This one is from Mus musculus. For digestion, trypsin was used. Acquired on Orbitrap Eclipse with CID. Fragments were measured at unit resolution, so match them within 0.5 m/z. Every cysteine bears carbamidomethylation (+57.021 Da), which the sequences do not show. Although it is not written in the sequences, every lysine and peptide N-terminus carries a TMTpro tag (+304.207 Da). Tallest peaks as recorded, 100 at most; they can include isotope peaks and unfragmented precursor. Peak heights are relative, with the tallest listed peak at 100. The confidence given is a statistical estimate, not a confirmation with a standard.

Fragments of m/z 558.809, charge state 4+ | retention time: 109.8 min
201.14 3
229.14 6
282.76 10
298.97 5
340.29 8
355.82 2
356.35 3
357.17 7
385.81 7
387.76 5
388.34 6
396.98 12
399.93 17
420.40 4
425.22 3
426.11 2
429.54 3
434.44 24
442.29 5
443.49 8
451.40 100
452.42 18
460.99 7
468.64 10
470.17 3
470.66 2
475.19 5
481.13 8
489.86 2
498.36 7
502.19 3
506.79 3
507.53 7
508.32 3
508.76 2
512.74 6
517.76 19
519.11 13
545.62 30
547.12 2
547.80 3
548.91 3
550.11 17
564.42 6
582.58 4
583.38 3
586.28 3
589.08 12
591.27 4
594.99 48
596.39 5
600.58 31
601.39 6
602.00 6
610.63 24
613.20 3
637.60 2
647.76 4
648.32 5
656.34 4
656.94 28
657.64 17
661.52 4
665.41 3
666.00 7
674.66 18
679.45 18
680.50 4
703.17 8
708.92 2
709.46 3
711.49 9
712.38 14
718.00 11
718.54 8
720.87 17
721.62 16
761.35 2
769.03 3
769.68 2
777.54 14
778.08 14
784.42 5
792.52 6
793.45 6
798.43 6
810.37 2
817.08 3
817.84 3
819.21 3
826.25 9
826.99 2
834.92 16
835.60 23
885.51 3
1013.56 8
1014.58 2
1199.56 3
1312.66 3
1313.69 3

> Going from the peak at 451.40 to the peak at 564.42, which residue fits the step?
Here the gap is 113.02, a match for leucine or isoleucine (L/I) with its residue mass of 113.08.

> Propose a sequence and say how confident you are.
{"YQDSSQWLQIDLK": "99%"}

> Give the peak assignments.
451.40 (y1); 564.42 (y2); 282.76 (y2^2); 679.45 (y3); 792.52 (y4); 396.98 (y4^2); 517.76 (y6^2); 610.63 (y7^2); 674.66 (y8^2); 718.00 (y9^2); 596.39 (b2); 711.49 (b3); 798.43 (b4); 399.93 (b4^2); 885.51 (b5); 443.49 (b5^2); 1013.56 (b6); 1199.56 (b7); 600.58 (b7^2); 1312.66 (b8); 656.94 (b8^2); 720.87 (b9^2); 777.54 (b10^2); 834.92 (b11^2); 434.44 (y1-NH3 or b5-H2O^2); 452.42 (y1+i); 680.50 (y3+i); 1014.58 (b6+i); 1313.69 (b8+i)

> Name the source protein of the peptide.
Retinoschisin (Rs1, Q9Z1L4), residues 116 to 128.

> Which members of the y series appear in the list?
y1, y2, y3, y4, y6, y7, y8 and y9.

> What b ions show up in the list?
b2, b3, b4, b5, b6, b7, b8, b9, b10 and b11.

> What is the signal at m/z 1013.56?
The ion b6 accounts for m/z 1013.56: the first 6 residues (YQDSSQ), charge 1+.